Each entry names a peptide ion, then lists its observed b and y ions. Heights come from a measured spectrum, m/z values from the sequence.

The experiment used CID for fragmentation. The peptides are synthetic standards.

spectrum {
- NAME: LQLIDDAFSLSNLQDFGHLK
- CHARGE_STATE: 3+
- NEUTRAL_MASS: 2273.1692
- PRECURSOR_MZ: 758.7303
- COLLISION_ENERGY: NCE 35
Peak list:
[1505.77, 1%] <y13>
[1430.75, 1%] <b13>
[1358.71, 1%] <y12>
[1317.67, 1%] <b12>
[1271.67, 3%] <y11>
[1203.63, 1%] <b11>
[1158.59, 6%] <y10>
[1116.59, 1%] <b10>
[1081.05, 4%] <y19++>
[1071.56, 5%] <y9>
[1064.54, 5%] <b19++>
[1008.00, 13%] <b18++>
[1003.51, 4%] <b9>
[960.48, 100%] <y17++>
[957.52, 7%] <y8>
[916.48, 5%] <b8>
[903.94, 61%] <y16++>
[846.42, 26%] <y15++>
[844.43, 9%] <y7>
[769.41, 2%] <b7>
[753.39, 6%] <y13++>
[716.37, 13%] <y6>
[698.37, 8%] <b6>
[679.86, 6%] <y12++>
[636.34, 5%] <y11++>
[601.35, 8%] <y5>
[583.34, 4%] <b5>
[579.80, 5%] <y10++>
[536.28, 4%] <y9++>
[479.26, 1%] <y8++>
[468.32, 5%] <b4>
[454.28, 3%] <y4>
[422.72, 1%] <y7++>
[397.26, 2%] <y3>
[355.23, 12%] <b3>
[301.18, 1%] <y5++>
[260.20, 2%] <y2>
[242.15, 18%] <b2>
}

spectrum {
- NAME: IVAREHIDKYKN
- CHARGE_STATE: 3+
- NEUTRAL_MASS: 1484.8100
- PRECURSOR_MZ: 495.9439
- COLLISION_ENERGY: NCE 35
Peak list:
[1046.53, 1%] <y8>
[819.48, 1%] <b7>
[780.43, 7%] <y6>
[706.40, 42%] <b6>
[686.87, 49%] <y11++>
[677.39, 67%] <b11++>
[667.34, 26%] <y5>
[637.34, 100%] <y10++>
[613.34, 25%] <b10++>
[601.82, 1%] <y9++>
[569.34, 6%] <b5>
[552.31, 19%] <y4>
[531.81, 2%] <b9++>
[523.77, 1%] <y8++>
[467.76, 46%] <b8++>
[440.30, 5%] <b4>
[424.22, 7%] <y3>
[410.25, 45%] <b7++>
[353.70, 42%] <b6++>
[334.17, 16%] <y5++>
[285.17, 1%] <b5++>
[284.20, 3%] <b3>
[261.16, 3%] <y2>
[220.65, 1%] <b4++>
[213.16, 18%] <b2>
}

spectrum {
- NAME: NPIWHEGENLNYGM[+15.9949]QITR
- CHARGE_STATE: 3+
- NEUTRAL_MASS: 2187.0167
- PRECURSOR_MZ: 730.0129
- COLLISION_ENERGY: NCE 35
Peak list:
[1524.69, 1%] <b13>
[1467.67, 2%] <b12>
[1304.60, 5%] <b11>
[1225.60, 1%] <y10>
[1190.56, 10%] <b10>
[1111.56, 2%] <y9>
[1077.47, 8%] <b9>
[1037.49, 2%] <y17++>
[1007.46, 18%] <b17++>
[998.47, 37%] <y8>
[988.97, 7%] <y16++>
[963.43, 7%] <b8>
[956.94, 39%] <b16++>
[932.43, 15%] <y15++>
[900.39, 11%] <b15++>
[884.43, 31%] <y7>
[839.39, 6%] <y14++>
[836.36, 13%] <b14++>
[834.39, 7%] <b7>
[777.37, 2%] <b6>
[762.85, 8%] <b13++>
[721.37, 100%] <y6>
[706.34, 3%] <y12++>
[664.34, 12%] <y5>
[652.80, 42%] <b11++>
[648.33, 10%] <b5>
[613.30, 5%] <y10++>
[595.78, 18%] <b10++>
[556.28, 10%] <y9++>
[539.24, 12%] <b9++>
[517.31, 13%] <y4>
[511.27, 4%] <b4>
[499.74, 14%] <y8++>
[482.22, 2%] <b8++>
[442.72, 13%] <y7++>
[389.25, 4%] <y3>
[389.19, 4%] <b6++>
[361.19, 2%] <y6++>
[332.68, 3%] <y5++>
[325.19, 6%] <b3>
[276.17, 14%] <y2>
[259.16, 1%] <y4++>
}

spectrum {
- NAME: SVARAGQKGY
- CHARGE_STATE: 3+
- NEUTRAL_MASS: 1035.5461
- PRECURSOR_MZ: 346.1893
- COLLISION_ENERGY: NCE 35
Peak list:
[670.36, 1%] <b7>
[623.31, 1%] <y6>
[552.28, 1%] <y5>
[542.30, 1%] <b6>
[495.26, 1%] <y4>
[485.28, 1%] <b5>
[475.26, 3%] <y9++>
[428.24, 1%] <b9++>
[425.73, 100%] <y8++>
[414.25, 1%] <b4>
[399.73, 1%] <b8++>
[390.21, 1%] <y7++>
[367.20, 1%] <y3>
[312.16, 1%] <y6++>
[276.64, 1%] <y5++>
[271.66, 1%] <b6++>
[258.14, 1%] <b3>
[243.15, 1%] <b5++>
[239.10, 1%] <y2>
[207.63, 1%] <b4++>
[187.11, 9%] <b2>
[184.10, 1%] <y3++>
[182.08, 1%] <y1>
}

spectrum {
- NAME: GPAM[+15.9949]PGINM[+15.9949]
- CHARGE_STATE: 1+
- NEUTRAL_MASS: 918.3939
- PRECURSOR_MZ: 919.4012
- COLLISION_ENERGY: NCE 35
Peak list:
[862.38, 1%] <y8>
[765.33, 2%] <y7>
[754.36, 14%] <b8>
[694.29, 10%] <y6>
[640.31, 21%] <b7>
[547.25, 100%] <y5>
[527.23, 3%] <b6>
[470.21, 2%] <b5>
[450.20, 1%] <y4>
[393.18, 1%] <y3>
[373.15, 2%] <b4>
[280.10, 2%] <y2>
}

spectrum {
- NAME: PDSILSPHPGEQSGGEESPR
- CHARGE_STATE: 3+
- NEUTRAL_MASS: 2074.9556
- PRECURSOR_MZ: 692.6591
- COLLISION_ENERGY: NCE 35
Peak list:
[1463.65, 1%] <y14>
[1366.60, 3%] <y13>
[1258.61, 1%] <b12>
[1229.54, 13%] <y12>
[1132.49, 3%] <y11>
[1130.55, 1%] <b11>
[1075.47, 2%] <y10>
[989.96, 25%] <y19++>
[951.43, 1%] <b19++>
[946.42, 6%] <y9>
[932.45, 58%] <y18++>
[859.39, 5%] <b17++>
[847.43, 16%] <b8>
[832.39, 100%] <y16++>
[818.36, 6%] <y8>
[794.87, 5%] <b16++>
[775.85, 70%] <y15++>
[732.33, 46%] <y14++>
[731.33, 7%] <y7>
[730.34, 1%] <b15++>
[710.37, 4%] <b7>
[683.80, 40%] <y13++>
[674.31, 37%] <y6>
[673.32, 8%] <b13++>
[629.81, 2%] <b12++>
[617.29, 7%] <y5>
[615.27, 67%] <y12++>
[613.32, 9%] <b6>
[526.29, 12%] <b5>
[501.26, 2%] <b10++>
[488.25, 5%] <y4>
[473.71, 2%] <y9++>
[424.22, 4%] <b8++>
[413.20, 10%] <b4>
[409.69, 1%] <y8++>
[366.17, 1%] <y7++>
[359.20, 5%] <y3>
[309.15, 1%] <y5++>
[300.12, 14%] <b3>
[272.17, 2%] <y2>
[244.63, 1%] <y4++>
[213.09, 6%] <b2>
}

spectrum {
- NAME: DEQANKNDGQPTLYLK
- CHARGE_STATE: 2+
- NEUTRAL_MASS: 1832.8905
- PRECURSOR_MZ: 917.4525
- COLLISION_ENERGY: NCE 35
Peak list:
[1687.79, 7%] <b15>
[1589.83, 1%] <y14>
[1574.71, 12%] <b14>
[1461.77, 8%] <y13>
[1411.64, 14%] <b13>
[1390.73, 17%] <y12>
[1298.56, 4%] <b12>
[1276.69, 20%] <y11>
[1197.51, 1%] <b11>
[1148.59, 57%] <y10>
[1100.46, 39%] <b10>
[1034.55, 22%] <y9>
[972.40, 3%] <b9>
[919.52, 6%] <y8>
[862.50, 6%] <y7>
[859.94, 63%] <y15++>
[844.40, 8%] <b15++>
[800.35, 14%] <b7>
[795.42, 18%] <y14++>
[787.86, 11%] <b14++>
[734.44, 100%] <y6>
[731.39, 16%] <y13++>
[706.33, 2%] <b13++>
[695.87, 9%] <y12++>
[686.31, 4%] <b6>
[649.78, 2%] <b12++>
[638.85, 3%] <y11++>
[637.39, 4%] <y5>
[599.26, 1%] <b11++>
[574.80, 1%] <y10++>
[558.22, 6%] <b5>
[536.34, 9%] <y4>
[517.78, 1%] <y9++>
[486.70, 1%] <b9++>
[460.27, 1%] <y8++>
[458.19, 1%] <b8++>
[444.17, 7%] <b4>
[423.26, 17%] <y3>
[373.14, 6%] <b3>
[260.20, 1%] <y2>
}

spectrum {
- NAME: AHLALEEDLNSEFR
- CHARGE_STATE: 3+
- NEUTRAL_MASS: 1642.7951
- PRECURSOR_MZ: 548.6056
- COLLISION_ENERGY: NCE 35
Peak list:
[1469.69, 1%] <b13>
[1193.58, 1%] <b11>
[1106.55, 1%] <b10>
[1009.46, 1%] <y8>
[992.50, 9%] <b9>
[880.42, 21%] <y7>
[879.42, 42%] <b8>
[765.39, 8%] <y6>
[764.39, 10%] <b7>
[735.35, 10%] <b13++>
[718.36, 2%] <y12++>
[661.81, 17%] <y11++>
[652.30, 74%] <y5>
[635.35, 41%] <b6>
[626.30, 1%] <y10++>
[597.29, 11%] <b11++>
[569.75, 2%] <y9++>
[553.78, 4%] <b10++>
[538.26, 34%] <y4>
[506.31, 10%] <b5>
[505.23, 5%] <y8++>
[496.76, 100%] <b9++>
[451.23, 16%] <y3>
[440.71, 32%] <y7++>
[393.22, 2%] <b4>
[383.20, 10%] <y6++>
[382.70, 5%] <b7++>
[326.66, 8%] <y5++>
[322.19, 18%] <y2>
[318.18, 7%] <b6++>
[269.63, 1%] <y4++>
[253.66, 1%] <b5++>
[226.12, 1%] <y3++>
[209.10, 3%] <b2>
[197.12, 1%] <b4++>
[175.12, 2%] <y1>
}

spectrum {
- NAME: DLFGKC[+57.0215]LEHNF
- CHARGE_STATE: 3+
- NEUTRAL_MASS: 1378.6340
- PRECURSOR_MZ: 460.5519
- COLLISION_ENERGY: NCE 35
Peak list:
[834.42, 1%] <b7>
[819.35, 1%] <y6>
[721.33, 1%] <b6>
[659.31, 1%] <y5>
[632.81, 1%] <y10++>
[607.78, 6%] <b10++>
[576.27, 100%] <y9++>
[561.30, 2%] <b5>
[550.76, 1%] <b9++>
[546.23, 3%] <y4>
[502.73, 39%] <y8++>
[482.23, 1%] <b8++>
[474.22, 1%] <y7++>
[433.21, 5%] <b4>
[417.71, 3%] <b7++>
[417.19, 3%] <y3>
[410.18, 2%] <y6++>
[376.19, 5%] <b3>
[361.17, 1%] <b6++>
[330.16, 3%] <y5++>
[281.16, 1%] <b5++>
[280.13, 1%] <y2>
[273.62, 1%] <y4++>
[229.12, 18%] <b2>
[209.10, 1%] <y3++>
[166.09, 11%] <y1>
}

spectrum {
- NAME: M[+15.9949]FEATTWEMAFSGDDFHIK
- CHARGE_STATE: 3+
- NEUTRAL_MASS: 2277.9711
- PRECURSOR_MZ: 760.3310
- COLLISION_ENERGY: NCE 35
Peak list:
[1683.75, 1%] <y14>
[1448.59, 1%] <b12>
[1396.62, 1%] <y12>
[1361.55, 1%] <b11>
[1267.58, 2%] <y11>
[1214.49, 13%] <b10>
[1143.45, 5%] <b9>
[1136.54, 9%] <y10>
[1066.94, 32%] <b18++>
[1066.48, 32%] <y18++>
[1065.50, 33%] <y9>
[1012.41, 15%] <b8>
[1010.40, 7%] <b17++>
[992.94, 100%] <y17++>
[928.42, 65%] <y16++>
[918.43, 37%] <y8>
[892.90, 42%] <y15++>
[842.38, 15%] <y14++>
[831.40, 30%] <y7>
[791.85, 11%] <y13++>
[774.38, 6%] <y6>
[698.81, 10%] <y12++>
[697.29, 5%] <b6>
[659.35, 13%] <y5>
[634.29, 9%] <y11++>
[596.24, 8%] <b5>
[568.77, 4%] <y10++>
[544.32, 10%] <y4>
[533.25, 6%] <y9++>
[495.19, 5%] <b4>
[459.72, 3%] <y8++>
[424.15, 12%] <b3>
[397.26, 4%] <y3>
[330.18, 2%] <y5++>
[295.11, 8%] <b2>
[260.20, 4%] <y2>
}

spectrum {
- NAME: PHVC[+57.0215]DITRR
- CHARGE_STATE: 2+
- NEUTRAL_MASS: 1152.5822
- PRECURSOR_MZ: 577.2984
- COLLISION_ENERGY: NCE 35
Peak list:
[1056.54, 1%] <y8>
[979.48, 56%] <b8>
[919.48, 18%] <y7>
[823.38, 5%] <b7>
[820.41, 15%] <y6>
[722.33, 4%] <b6>
[660.38, 12%] <y5>
[609.24, 91%] <b5>
[545.35, 100%] <y4>
[528.77, 59%] <y8++>
[494.22, 8%] <b4>
[490.24, 8%] <b8++>
[460.24, 27%] <y7++>
[432.27, 5%] <y3>
[412.19, 1%] <b7++>
[334.19, 15%] <b3>
[331.22, 2%] <y2>
[273.18, 3%] <y4++>
[247.61, 1%] <b4++>
[235.12, 90%] <b2>
[175.12, 23%] <y1>
}

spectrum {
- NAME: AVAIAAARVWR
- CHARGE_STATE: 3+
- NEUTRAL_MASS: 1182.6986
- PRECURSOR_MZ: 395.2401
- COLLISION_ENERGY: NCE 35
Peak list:
[724.45, 1%] <b8>
[687.40, 1%] <y5>
[616.37, 1%] <y4>
[568.35, 1%] <b7>
[556.84, 1%] <y10++>
[507.30, 100%] <y9++>
[497.31, 1%] <b6>
[471.79, 10%] <y8++>
[460.27, 1%] <y3>
[426.27, 1%] <b5>
[415.24, 8%] <y7++>
[412.26, 1%] <b9++>
[379.72, 2%] <y6++>
[362.73, 1%] <b8++>
[361.20, 1%] <y2>
[355.23, 3%] <b4>
[344.21, 1%] <y5++>
[308.69, 1%] <y4++>
[242.15, 4%] <b3>
[230.64, 1%] <y3++>
[181.10, 1%] <y2++>
[175.12, 1%] <y1>
[171.11, 20%] <b2>
}

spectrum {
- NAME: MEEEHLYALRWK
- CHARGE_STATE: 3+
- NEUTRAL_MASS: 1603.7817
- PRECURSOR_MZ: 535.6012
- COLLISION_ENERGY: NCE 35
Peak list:
[1116.50, 1%] <b9>
[1003.42, 1%] <b8>
[949.56, 1%] <y7>
[932.38, 1%] <b7>
[836.48, 6%] <y6>
[769.32, 2%] <b6>
[737.38, 100%] <y11++>
[729.85, 3%] <b11++>
[673.41, 64%] <y5>
[672.86, 63%] <y10++>
[656.23, 5%] <b5>
[636.81, 2%] <b10++>
[608.34, 14%] <y9++>
[602.38, 3%] <y4>
[543.81, 3%] <y8++>
[519.18, 1%] <b4>
[502.21, 1%] <b8++>
[489.29, 2%] <y3>
[475.28, 4%] <y7++>
[466.69, 1%] <b7++>
[418.74, 3%] <y6++>
[390.13, 2%] <b3>
[385.16, 1%] <b6++>
[337.21, 2%] <y5++>
[333.19, 1%] <y2>
[328.62, 1%] <b5++>
[301.69, 1%] <y4++>
[261.09, 10%] <b2>
[245.15, 1%] <y3++>
[167.10, 1%] <y2++>
}

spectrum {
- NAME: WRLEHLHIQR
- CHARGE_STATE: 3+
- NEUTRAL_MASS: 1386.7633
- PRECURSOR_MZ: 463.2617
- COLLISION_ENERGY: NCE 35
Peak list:
[1085.60, 1%] <b8>
[1045.59, 1%] <y8>
[972.52, 1%] <b7>
[932.51, 1%] <y7>
[835.46, 32%] <b6>
[803.46, 1%] <y6>
[722.37, 57%] <b5>
[666.40, 17%] <y5>
[607.33, 16%] <b9++>
[601.35, 4%] <y9++>
[585.31, 24%] <b4>
[553.32, 100%] <y4>
[543.30, 14%] <b8++>
[523.30, 13%] <y8++>
[486.76, 35%] <b7++>
[466.76, 1%] <y7++>
[456.27, 7%] <b3>
[418.23, 36%] <b6++>
[416.26, 83%] <y3>
[402.24, 22%] <y6++>
[361.69, 50%] <b5++>
[343.19, 5%] <b2>
[333.71, 25%] <y5++>
[303.18, 19%] <y2>
[293.16, 1%] <b4++>
[277.16, 62%] <y4++>
[175.12, 11%] <y1>
[172.10, 1%] <b2++>
[152.09, 1%] <y2++>
}